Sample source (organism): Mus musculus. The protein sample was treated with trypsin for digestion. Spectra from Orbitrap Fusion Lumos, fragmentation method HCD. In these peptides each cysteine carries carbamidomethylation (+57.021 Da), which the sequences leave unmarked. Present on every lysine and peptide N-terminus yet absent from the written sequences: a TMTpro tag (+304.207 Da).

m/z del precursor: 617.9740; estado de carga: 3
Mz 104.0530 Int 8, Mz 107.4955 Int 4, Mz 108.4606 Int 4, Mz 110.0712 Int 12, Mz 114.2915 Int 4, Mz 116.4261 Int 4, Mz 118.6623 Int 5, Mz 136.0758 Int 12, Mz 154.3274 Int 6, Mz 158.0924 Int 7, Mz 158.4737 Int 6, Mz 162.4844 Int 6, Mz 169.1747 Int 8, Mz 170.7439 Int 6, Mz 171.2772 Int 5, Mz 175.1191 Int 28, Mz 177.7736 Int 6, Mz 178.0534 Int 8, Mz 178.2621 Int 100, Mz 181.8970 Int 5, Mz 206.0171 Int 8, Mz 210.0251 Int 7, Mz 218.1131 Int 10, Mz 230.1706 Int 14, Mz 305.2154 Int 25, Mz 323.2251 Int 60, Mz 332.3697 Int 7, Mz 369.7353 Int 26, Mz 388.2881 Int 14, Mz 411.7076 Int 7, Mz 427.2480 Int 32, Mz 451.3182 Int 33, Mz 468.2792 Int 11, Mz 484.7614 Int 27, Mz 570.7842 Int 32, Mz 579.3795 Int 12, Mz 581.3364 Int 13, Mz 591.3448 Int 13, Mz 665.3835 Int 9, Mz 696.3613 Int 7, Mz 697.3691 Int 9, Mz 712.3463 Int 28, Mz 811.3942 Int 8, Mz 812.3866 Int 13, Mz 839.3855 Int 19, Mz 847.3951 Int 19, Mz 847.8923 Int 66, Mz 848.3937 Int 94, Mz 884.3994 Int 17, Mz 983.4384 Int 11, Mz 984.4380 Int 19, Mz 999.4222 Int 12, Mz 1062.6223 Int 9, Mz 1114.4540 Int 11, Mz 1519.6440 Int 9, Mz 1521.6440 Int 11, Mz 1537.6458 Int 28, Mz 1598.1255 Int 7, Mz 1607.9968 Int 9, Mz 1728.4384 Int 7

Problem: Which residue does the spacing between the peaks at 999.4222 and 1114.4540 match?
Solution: The gap is 115.0318, which matches aspartate (D), residue mass 115.0269.

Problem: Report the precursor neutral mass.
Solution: It comes to 1850.900 Da, via (m/z − 1.00728) × 3.

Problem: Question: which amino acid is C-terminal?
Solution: R, that is, arginine.

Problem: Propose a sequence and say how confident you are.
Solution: YEDGDDDMKR
Estimated confidence: 99%

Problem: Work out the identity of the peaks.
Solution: 104.0530 -> immonium M, 136.0758 -> immonium Y, 158.0924 -> y1-NH3, 175.1191 -> y1, 305.2154 -> whole tag, 369.7353 -> y3++, 427.2480 -> y4++, 468.2792 -> b1, 484.7614 -> y5++, 570.7842 -> y7++, 712.3463 -> b3, 884.3994 -> b5, 999.4222 -> b6, 1114.4540 -> b7

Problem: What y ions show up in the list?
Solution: y1, y3, y4, y5 and y7.

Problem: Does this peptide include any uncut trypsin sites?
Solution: The chain stayed uncut after K9, which makes 1.

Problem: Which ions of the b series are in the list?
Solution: b1, b3, b5, b6 and b7.